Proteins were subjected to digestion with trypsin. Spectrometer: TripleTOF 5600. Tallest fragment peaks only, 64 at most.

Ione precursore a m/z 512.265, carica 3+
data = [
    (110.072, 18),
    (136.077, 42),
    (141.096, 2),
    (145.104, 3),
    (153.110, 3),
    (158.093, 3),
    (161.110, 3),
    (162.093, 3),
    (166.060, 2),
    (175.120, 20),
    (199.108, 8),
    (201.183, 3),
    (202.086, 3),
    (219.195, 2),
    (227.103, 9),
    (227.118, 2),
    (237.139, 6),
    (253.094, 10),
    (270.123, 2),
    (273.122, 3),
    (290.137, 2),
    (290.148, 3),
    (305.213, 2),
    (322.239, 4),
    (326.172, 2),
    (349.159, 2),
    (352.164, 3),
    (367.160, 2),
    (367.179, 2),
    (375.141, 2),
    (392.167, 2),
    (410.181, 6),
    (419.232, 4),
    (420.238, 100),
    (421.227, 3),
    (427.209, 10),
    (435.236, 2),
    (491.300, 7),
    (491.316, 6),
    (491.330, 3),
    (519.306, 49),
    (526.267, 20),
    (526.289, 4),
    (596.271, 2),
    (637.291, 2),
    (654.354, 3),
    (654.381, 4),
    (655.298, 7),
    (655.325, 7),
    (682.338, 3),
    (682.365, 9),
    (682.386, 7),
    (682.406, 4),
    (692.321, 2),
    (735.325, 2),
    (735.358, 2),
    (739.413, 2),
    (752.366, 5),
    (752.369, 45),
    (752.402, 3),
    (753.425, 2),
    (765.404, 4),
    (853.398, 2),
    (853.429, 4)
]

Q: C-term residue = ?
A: Arginine (R).

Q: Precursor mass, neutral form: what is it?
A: Subtract 1.00728 from the m/z and multiply the result by 3: 1533.773 Da.

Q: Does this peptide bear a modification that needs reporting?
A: Yes. Reportable: an iTRAQ 8-plex tag on the N-terminus.

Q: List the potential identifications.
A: (+304.21)-DVYTPEVHDR
Estimated confidence: almost certain
Other possibilities: none in contention

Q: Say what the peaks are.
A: 110.072 imm H, 136.077 imm Y, 158.093 y1-17, 175.120 y1, 199.108 int. TP, 227.103 int. PE, 237.139 int. VH, 253.094 int. HD, 273.122 y2-17, 290.148 y2, 305.213 intact tag, 326.172 int. PEV, 352.164 int. VHD, 410.181 y3-17, 420.238 b1, 427.209 y3, 491.316 a2, 519.306 b2, 526.267 y4, 637.291 y5-18, 654.381 a3, 655.325 y5, 682.365 b3, 735.358 y6-17, 752.369 y6, 765.404 b4-18, 853.429 y7